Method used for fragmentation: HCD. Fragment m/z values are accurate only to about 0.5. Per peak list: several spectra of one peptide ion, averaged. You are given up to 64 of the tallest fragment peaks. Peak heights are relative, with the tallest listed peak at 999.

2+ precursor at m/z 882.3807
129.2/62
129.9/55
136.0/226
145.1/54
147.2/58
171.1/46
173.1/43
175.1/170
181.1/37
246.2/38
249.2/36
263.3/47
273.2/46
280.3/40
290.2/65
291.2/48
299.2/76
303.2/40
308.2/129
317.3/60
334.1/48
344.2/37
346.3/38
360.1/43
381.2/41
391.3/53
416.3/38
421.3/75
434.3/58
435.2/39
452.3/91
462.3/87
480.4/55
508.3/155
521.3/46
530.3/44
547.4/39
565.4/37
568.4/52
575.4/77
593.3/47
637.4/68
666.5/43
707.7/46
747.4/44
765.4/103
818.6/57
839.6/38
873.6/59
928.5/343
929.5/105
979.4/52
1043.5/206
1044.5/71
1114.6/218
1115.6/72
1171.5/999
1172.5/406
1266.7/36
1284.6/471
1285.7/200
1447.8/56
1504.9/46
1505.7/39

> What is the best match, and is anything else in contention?
ATSGYLGADYQESMDR (confidence 0.99)

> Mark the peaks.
[(136.0, "imm. Y"), (145.1, "a2"), (173.1, "b2"), (175.1, "y1"), (273.2, "y2-NH3"), (290.2, "y2"), (299.2, "b4-H2O"), (317.3, "b4"), (421.3, "y3"), (452.3, "a5"), (462.3, "b5-H2O"), (480.4, "b5"), (508.3, "y4"), (565.4, "a6"), (575.4, "b6-H2O"), (593.3, "b6"), (637.4, "y5"), (747.4, "y6-H2O"), (765.4, "y6"), (818.6, "b9-H2O"), (873.6, "prec-H2O++"), (928.5, "y7"), (929.5, "y7 13C"), (1043.5, "y8"), (1044.5, "y8 13C"), (1114.6, "y9"), (1115.6, "y9 13C"), (1171.5, "y10"), (1172.5, "y10 13C"), (1266.7, "y11-H2O"), (1284.6, "y11"), (1285.7, "y11 13C"), (1447.8, "y12"), (1504.9, "y13"), (1505.7, "y13 13C")]

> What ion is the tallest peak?
The peak at m/z 1171.5 is y10: the last 10 residues (GADYQESMDR), charge 1+.